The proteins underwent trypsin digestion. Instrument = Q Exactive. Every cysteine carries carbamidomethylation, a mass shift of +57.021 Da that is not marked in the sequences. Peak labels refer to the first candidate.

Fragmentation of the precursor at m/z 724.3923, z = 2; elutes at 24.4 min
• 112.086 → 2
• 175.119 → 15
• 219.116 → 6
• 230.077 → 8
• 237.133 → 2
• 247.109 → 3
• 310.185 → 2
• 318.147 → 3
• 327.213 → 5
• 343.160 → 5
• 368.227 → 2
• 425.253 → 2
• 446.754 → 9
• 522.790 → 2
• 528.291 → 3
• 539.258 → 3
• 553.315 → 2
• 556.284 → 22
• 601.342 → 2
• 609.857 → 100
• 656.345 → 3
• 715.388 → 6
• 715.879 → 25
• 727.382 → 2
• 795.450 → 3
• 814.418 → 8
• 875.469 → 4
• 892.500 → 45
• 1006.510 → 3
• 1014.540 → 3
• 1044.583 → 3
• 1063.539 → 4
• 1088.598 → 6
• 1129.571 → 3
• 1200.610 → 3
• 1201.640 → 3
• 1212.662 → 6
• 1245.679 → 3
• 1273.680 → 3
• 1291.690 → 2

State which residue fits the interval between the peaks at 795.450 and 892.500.
The difference is 97.050, which corresponds to proline (P), residue mass 97.053.

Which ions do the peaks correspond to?
175.119 is y1 | 795.450 is y8 | 892.500 is y9 | 446.754 is y9^2+ | 553.315 is y11^2+ | 609.857 is y12^2+ | 230.077 is b2 | 343.160 is b3 | 556.284 is b5 | 1006.510 is b10 | 368.227 is y3-NH3 | 425.253 is y4-NH3 | 875.469 is y9-NH3 | 1088.598 is y11-NH3 | 601.342 is y12-NH3^2+ | 539.258 is b5-NH3 | 528.291 is a5 | 715.388 is p-H2O^2+ | 715.879 is p-NH3^2+ | 327.213 is internal LGR | 112.086 is Imm-R-NH3

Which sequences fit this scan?
#1 NDLGRPPAGQGPLR: 0.99

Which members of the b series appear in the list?
b2, b3, b5 and b10.